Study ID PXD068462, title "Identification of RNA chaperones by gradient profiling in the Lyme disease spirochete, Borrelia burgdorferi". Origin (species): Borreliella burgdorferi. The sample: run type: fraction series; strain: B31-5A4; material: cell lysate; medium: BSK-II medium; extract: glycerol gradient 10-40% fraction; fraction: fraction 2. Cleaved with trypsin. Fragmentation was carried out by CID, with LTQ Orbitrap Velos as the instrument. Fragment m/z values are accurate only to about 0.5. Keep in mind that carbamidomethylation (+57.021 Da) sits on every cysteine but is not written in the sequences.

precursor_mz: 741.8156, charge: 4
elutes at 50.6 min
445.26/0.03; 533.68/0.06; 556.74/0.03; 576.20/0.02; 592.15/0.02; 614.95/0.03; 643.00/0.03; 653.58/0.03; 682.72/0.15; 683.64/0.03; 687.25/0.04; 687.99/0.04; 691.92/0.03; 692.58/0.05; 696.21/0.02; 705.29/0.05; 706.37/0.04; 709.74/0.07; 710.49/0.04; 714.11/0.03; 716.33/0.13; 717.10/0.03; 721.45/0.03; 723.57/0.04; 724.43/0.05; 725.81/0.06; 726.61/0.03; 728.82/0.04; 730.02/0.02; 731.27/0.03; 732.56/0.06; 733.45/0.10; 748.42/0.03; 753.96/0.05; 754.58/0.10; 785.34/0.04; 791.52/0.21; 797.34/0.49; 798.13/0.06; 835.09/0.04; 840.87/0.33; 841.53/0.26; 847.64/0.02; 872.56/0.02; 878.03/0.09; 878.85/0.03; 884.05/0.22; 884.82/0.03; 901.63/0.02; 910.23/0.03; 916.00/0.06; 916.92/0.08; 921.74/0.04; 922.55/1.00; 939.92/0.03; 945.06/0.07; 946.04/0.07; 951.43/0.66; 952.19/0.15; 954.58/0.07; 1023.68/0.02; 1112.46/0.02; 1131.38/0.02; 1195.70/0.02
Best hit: ISDEMENTSDEDSKVTAPMTDKDM[Oxidation]MK
Probability correct: 0.35
Alternative assignments: ISDEMENTSDEDSKVTAPMTDKDMM[Oxidation]K (0.30); ISDEMENTSDEDSKVTAPM[Oxidation]TDKDMMK (0.30)
Observed mass: 2963.233 Da
Fragment assignments for the leading candidate:
445.26/0.03 b4; 533.68/0.06 none; 556.74/0.03 none; 576.20/0.02 b5; 592.15/0.02 none; 614.95/0.03 none; 643.00/0.03 none; 653.58/0.03 none; 682.72/0.15 y18^3; 683.64/0.03 none; 687.25/0.04 b6-H2O; 687.99/0.04 none; 691.92/0.03 none; 692.58/0.05 none; 696.21/0.02 none; 705.29/0.05 b6; 706.37/0.04 none; 709.74/0.07 none; 710.49/0.04 none; 714.11/0.03 none; 716.33/0.13 y19^3; 717.10/0.03 none; 721.45/0.03 none; 723.57/0.04 none; 724.43/0.05 none; 725.81/0.06 none; 726.61/0.03 none; 728.82/0.04 none; 730.02/0.02 none; 731.27/0.03 none; 732.56/0.06 none; 733.45/0.10 none; 748.42/0.03 none; 753.96/0.05 none; 754.58/0.10 none; 785.34/0.04 none; 791.52/0.21 none; 797.34/0.49 y21^3; 798.13/0.06 none; 835.09/0.04 none; 840.87/0.33 b15^2 or y22^3; 841.53/0.26 none; 847.64/0.02 none; 872.56/0.02 none; 878.03/0.09 none; 878.85/0.03 none; 884.05/0.22 y23^3; 884.82/0.03 none; 901.63/0.02 none; 910.23/0.03 none; 916.00/0.06 none; 916.92/0.08 none; 921.74/0.04 none; 922.55/1.00 none; 939.92/0.03 none; 945.06/0.07 none; 946.04/0.07 none; 951.43/0.66 y25^3; 952.19/0.15 none; 954.58/0.07 none; 1023.68/0.02 none; 1112.46/0.02 y9; 1131.38/0.02 none; 1195.70/0.02 none